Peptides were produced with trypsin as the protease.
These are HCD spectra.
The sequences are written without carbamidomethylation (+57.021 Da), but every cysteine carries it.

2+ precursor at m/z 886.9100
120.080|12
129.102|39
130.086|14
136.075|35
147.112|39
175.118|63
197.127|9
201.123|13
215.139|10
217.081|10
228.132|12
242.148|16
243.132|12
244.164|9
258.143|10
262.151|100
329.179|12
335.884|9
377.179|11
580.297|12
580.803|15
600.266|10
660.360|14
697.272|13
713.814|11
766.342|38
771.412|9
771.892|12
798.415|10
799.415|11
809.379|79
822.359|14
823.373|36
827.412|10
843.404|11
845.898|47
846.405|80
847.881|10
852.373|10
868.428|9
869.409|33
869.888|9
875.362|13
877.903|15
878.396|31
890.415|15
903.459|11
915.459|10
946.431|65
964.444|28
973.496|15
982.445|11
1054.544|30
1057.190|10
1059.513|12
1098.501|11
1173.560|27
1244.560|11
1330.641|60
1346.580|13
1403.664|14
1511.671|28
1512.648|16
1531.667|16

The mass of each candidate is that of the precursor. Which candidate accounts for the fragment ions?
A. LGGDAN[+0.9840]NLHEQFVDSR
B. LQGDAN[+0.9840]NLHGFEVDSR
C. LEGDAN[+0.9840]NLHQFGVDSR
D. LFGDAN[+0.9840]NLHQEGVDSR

B fits best.

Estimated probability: 0.98
Assigned peaks: 120.08 imm. F; 175.12 y1; 228.13 internal-NL; 242.15 b2; 262.15 y2; 377.18 y3; 600.27 b6; 697.27 b7-NH3; 766.34 y14++; 809.38 y7; 877.90 prec-H2O++; 878.40 prec-NH3++; 946.43 y8; 964.44 b9; 1059.51 y9; 1173.56 y10; 1511.67 b14; 1531.67 y14